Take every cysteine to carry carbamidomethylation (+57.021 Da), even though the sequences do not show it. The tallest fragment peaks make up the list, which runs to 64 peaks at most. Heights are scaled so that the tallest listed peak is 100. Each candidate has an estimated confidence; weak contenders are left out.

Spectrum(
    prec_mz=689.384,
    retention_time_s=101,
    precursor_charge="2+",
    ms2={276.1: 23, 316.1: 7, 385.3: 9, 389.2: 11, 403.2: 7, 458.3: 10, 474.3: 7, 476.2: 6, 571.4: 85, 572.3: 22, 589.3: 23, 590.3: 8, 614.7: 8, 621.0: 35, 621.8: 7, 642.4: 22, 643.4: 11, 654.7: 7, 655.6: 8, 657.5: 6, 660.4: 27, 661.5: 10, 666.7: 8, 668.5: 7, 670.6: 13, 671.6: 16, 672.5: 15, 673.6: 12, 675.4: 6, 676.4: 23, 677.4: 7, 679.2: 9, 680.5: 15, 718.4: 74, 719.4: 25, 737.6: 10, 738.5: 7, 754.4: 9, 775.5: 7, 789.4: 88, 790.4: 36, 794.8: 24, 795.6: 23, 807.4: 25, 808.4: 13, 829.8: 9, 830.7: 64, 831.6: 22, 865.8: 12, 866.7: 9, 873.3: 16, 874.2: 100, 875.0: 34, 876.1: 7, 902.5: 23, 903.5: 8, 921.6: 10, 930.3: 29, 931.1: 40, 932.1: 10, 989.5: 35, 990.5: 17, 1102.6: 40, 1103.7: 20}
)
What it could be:
* FQLSLAFPLWR (prob. 99%)
Chemical formula: C69H100N16O14
Calculated mass: 1376.7605 Da
Intensity explained: 50%
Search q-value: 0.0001
Neutral mass: 1376.753 Da
Order not fixed by the main ion series: F1-Q2, L9-R11
Annotated peaks: 276.1 = b2+, 389.2 = b3+, 458.3 = b4-H2O+, 474.3 = y3+, 476.2 = b4+, 571.4 = y4+, 589.3 = b5+, 590.3 = b5+ isotope, 642.4 = b6-H2O+, 643.4 = b6-H2O+ isotope, 660.4 = b6+, 661.5 = b6+ isotope, 680.5 = prec-H2O++, 718.4 = y5+, 719.4 = y5+ isotope, 789.4 = y6+, 790.4 = y6+ isotope, 807.4 = b7+, 808.4 = b7+ isotope, 902.5 = y7+, 903.5 = y7+ isotope, 989.5 = y8+, 990.5 = y8+ isotope, 1102.6 = y9+, 1103.7 = y9+ isotope

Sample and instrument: The digestion used trypsin. The mass spectrometer was LTQ Orbitrap Velos. The fragment scans are low resolution (about ±0.5 m/z).